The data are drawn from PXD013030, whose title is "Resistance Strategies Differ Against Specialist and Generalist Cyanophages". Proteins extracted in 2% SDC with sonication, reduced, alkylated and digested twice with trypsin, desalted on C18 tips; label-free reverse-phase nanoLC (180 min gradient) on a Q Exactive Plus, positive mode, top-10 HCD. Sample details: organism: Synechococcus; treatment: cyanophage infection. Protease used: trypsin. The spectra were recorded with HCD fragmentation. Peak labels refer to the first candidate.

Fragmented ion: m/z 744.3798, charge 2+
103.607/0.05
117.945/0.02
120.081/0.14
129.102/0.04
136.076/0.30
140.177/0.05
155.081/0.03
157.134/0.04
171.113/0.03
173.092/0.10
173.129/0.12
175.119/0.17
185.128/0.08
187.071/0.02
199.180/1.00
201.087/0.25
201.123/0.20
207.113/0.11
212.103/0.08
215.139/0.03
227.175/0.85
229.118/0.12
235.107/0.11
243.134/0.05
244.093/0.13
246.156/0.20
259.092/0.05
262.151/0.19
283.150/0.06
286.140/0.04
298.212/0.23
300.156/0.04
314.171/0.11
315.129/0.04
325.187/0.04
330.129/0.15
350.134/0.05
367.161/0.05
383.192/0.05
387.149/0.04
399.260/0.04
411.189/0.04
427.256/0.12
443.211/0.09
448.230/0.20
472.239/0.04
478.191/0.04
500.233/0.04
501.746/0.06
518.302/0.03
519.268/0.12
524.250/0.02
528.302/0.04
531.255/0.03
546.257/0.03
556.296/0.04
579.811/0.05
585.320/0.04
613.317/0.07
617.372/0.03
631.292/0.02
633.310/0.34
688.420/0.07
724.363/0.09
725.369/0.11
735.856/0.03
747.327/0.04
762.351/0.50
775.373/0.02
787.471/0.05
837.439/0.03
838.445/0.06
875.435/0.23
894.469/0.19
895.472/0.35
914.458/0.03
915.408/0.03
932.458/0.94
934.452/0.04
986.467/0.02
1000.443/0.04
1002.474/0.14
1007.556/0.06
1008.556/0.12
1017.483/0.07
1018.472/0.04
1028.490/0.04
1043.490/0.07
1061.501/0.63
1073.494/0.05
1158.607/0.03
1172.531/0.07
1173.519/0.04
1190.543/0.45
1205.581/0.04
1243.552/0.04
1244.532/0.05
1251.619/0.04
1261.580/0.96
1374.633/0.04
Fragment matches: 175.119 -> y1 | 246.156 -> y2 | 448.230 -> y3 | 519.268 -> y4 | 762.351 -> y6 | 875.435 -> y7 | 932.458 -> y8 | 1061.501 -> y9 | 531.255 -> y9²⁺ | 1190.543 -> y10 | 1261.580 -> y11 | 631.292 -> y11²⁺ | 227.175 -> b2 | 298.212 -> b3 | 427.256 -> b4 | 556.296 -> b5 | 613.317 -> b6 | 1043.490 -> y9-H2O | 1172.531 -> y10-H2O | 1173.519 -> y10-NH3 | 199.180 -> a2 | 399.260 -> a4 | 528.302 -> a5 | 585.320 -> a6 | 157.134 -> LA-CO internal | 171.113 -> GL internal | 173.092 -> AE-CO internal | 185.128 -> LA internal | 187.071 -> EG internal | 201.087 -> AE internal | 201.123 -> LD-CO internal | 229.118 -> LD internal | 244.093 -> DQ internal | 259.092 -> EE internal | 286.140 -> GLD internal | 300.156 -> EGL internal | 314.171 -> LAE internal | 315.129 -> DQA internal | 330.129 -> AEE internal | 387.149 -> AEEG internal | 443.211 -> LAEE internal
Peptide matches:
1. LLAEEGLDQAW[Oxidation]AR | 75%